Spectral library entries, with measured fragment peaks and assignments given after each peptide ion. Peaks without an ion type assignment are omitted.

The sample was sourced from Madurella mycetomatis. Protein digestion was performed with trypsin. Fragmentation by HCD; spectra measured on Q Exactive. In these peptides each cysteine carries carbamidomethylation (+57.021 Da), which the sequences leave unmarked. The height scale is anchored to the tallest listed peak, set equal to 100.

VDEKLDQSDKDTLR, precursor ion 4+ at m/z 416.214
> peak_mz 158.0925, i 21, label y(1)-17
> peak_mz 175.1191, i 96, label y(1)
> peak_mz 199.0718, i 14, label DT-18 internal
> peak_mz 217.0820, i 41, label DT internal
> peak_mz 271.1778, i 12, label y(2)-17
> peak_mz 288.2049, i 17, label y(2)
> peak_mz 308.1737, i 18, label y(5)-17(2+)
> peak_mz 389.2513, i 79, label y(3)
> peak_mz 472.7440, i 21, label y(8)-18(2+)
> peak_mz 473.2366, i 41, label y(8)-17(2+)
> peak_mz 486.2600, i 19, label y(4)-18
> peak_mz 487.2517, i 12, label y(4)-17
> peak_mz 504.2780, i 100, label y(4)
> peak_mz 539.2698, i 29, label y(9)(2+)
> peak_mz 587.2958, i 38, label y(10)-17(2+)
> peak_mz 595.8037, i 16, label y(10)(2+)
> peak_mz 632.3716, i 56, label y(5)
> peak_mz 747.4008, i 35, label y(6)
> peak_mz 816.4186, i 12, label y(7)-18
> peak_mz 834.4344, i 52, label y(7)
> peak_mz 962.4974, i 15, label y(8)
> peak_mz 1077.5162, i 23, label y(9)
Certainty: very strong, 99%

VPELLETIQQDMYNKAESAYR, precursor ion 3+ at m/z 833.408
> peak_mz 169.1334, i 15, label a(2)
> peak_mz 175.1192, i 20, label y(1)
> peak_mz 187.1437, i 18, label TI-28 internal
> peak_mz 197.1293, i 16, label b(2)
> peak_mz 199.1078, i 40, label PE-28 internal
> peak_mz 199.1808, i 14, label LL-28 internal
> peak_mz 215.1391, i 29, label TI internal
> peak_mz 227.1025, i 100, label PE internal
> peak_mz 227.1754, i 12, label LL internal
> peak_mz 243.1339, i 25, label EL internal
> peak_mz 308.1599, i 7, label b(3)-18
> peak_mz 326.1702, i 42, label b(3)
> peak_mz 340.1866, i 65, label PEL internal
> peak_mz 343.1992, i 9, label TIQ internal
> peak_mz 372.1523, i 11, label QQD internal
> peak_mz 411.2627, i 10, label a(4)
> peak_mz 439.2577, i 18, label b(4)
> peak_mz 453.2715, i 12, label PELL internal
> peak_mz 496.2513, i 29, label y(4)
> peak_mz 625.2934, i 33, label y(5)
> peak_mz 683.3649, i 8, label PELLET internal
> peak_mz 696.3276, i 49, label y(6)
> peak_mz 793.3652, i 19, label y(13)-18(2+)
> peak_mz 793.8533, i 18, label y(13)-17(2+)
> peak_mz 824.4325, i 20, label y(7)
> peak_mz 850.3802, i 9, label y(14)-17(2+)
> peak_mz 858.8987, i 11, label y(14)(2+)
> peak_mz 909.4271, i 11, label y(15)(2+)
> peak_mz 938.4709, i 43, label y(8)
> peak_mz 1101.5287, i 38, label y(9)
> peak_mz 1232.5757, i 37, label y(10)
> peak_mz 1347.5876, i 34, label y(11)
> peak_mz 1458.6383, i 12, label y(12)-17
> peak_mz 1475.6565, i 21, label y(12)
> peak_mz 1476.6472, i 21, label y(12) iso1
> peak_mz 1603.7074, i 19, label y(13)
Certainty: very strong, 99%

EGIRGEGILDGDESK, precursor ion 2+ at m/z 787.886
> peak_mz 147.1131, i 13, label y(1)
> peak_mz 216.1343, i 28, label y(2)-18
> peak_mz 234.1447, i 67, label y(2)
> peak_mz 345.1759, i 44, label y(3)-18
> peak_mz 363.1870, i 26, label y(3)
> peak_mz 456.2579, i 19, label b(4)
> peak_mz 535.2342, i 48, label y(5)
> peak_mz 699.3428, i 32, label b(7)
> peak_mz 784.4286, i 29, label a(8)
> peak_mz 794.4102, i 18, label b(8)-18
> peak_mz 812.4244, i 53, label b(8)
> peak_mz 925.5201, i 31, label b(9)
> peak_mz 1040.5354, i 93, label b(10)
> peak_mz 1194.5710, i 23, label b(12)-18
> peak_mz 1212.5837, i 100, label b(12)
> peak_mz 1341.6360, i 29, label b(13)
Certainty: very strong, 99%

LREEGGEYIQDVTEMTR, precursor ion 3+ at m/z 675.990
> peak_mz 158.0923, i 6, label y(1)-17
> peak_mz 175.1189, i 17, label y(1)
> peak_mz 187.0718, i 3, label EG internal
> peak_mz 201.1233, i 4, label VT internal
> peak_mz 203.1024, i 3, label TE-28 internal
> peak_mz 231.0973, i 6, label TE internal
> peak_mz 233.0953, i 3, label MT internal
> peak_mz 242.1493, i 4, label IQ internal
> peak_mz 244.0924, i 13, label QD internal
> peak_mz 253.1651, i 5, label b(2)-17
> peak_mz 259.1395, i 9, label y(2)-17
> peak_mz 276.1665, i 6, label y(2)
> peak_mz 390.1800, i 5, label y(3)-17
> peak_mz 407.2064, i 16, label y(3)
> peak_mz 481.2237, i 4, label y(8)-18(2+)
> peak_mz 536.2493, i 17, label y(4)
> peak_mz 614.3252, i 4, label a(6)
> peak_mz 620.2750, i 3, label y(5)-17
> peak_mz 637.2976, i 41, label y(5)
> peak_mz 642.3166, i 9, label b(6)
> peak_mz 736.3669, i 37, label y(6)
> peak_mz 743.3661, i 29, label a(7)
> peak_mz 753.3541, i 3, label b(7)-18
> peak_mz 754.3422, i 3, label b(7)-17
> peak_mz 771.3629, i 100, label b(7)
> peak_mz 851.3935, i 41, label y(7)
> peak_mz 906.4304, i 39, label a(8)
> peak_mz 934.4271, i 58, label b(8)
> peak_mz 961.4432, i 10, label y(8)-18
> peak_mz 962.4240, i 16, label y(8)-17
> peak_mz 979.4506, i 36, label y(8)
> peak_mz 1019.5176, i 26, label a(9)
> peak_mz 1047.5107, i 11, label b(9)
> peak_mz 1092.5306, i 3, label y(9)
> peak_mz 1093.5352, i 3, label y(9) iso1
> peak_mz 1290.5934, i 7, label b(11)
Certainty: very strong, 99%

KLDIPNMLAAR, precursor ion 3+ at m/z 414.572
> peak_mz 158.0923, i 30, label y(1)-17
> peak_mz 175.1190, i 70, label y(1)
> peak_mz 214.1913, i 5, label a(2)
> peak_mz 224.1750, i 5, label b(2)-18
> peak_mz 229.1286, i 21, label y(2)-17
> peak_mz 242.1849, i 4, label b(2)
> peak_mz 246.1552, i 18, label y(2)
> peak_mz 300.1678, i 21, label y(3)-17
> peak_mz 317.1928, i 100, label y(3)
> peak_mz 339.2031, i 10, label b(3)-18
> peak_mz 343.1437, i 8, label PNM internal
> peak_mz 357.2121, i 15, label b(3)
> peak_mz 430.2774, i 75, label y(4)
> peak_mz 442.3022, i 32, label a(4)
> peak_mz 470.2974, i 38, label b(4)
> peak_mz 561.3163, i 22, label y(5)
> peak_mz 653.3957, i 5, label a(6)
> peak_mz 675.3589, i 9, label y(6)
> peak_mz 681.3885, i 15, label b(6)
Certainty: very strong, 99%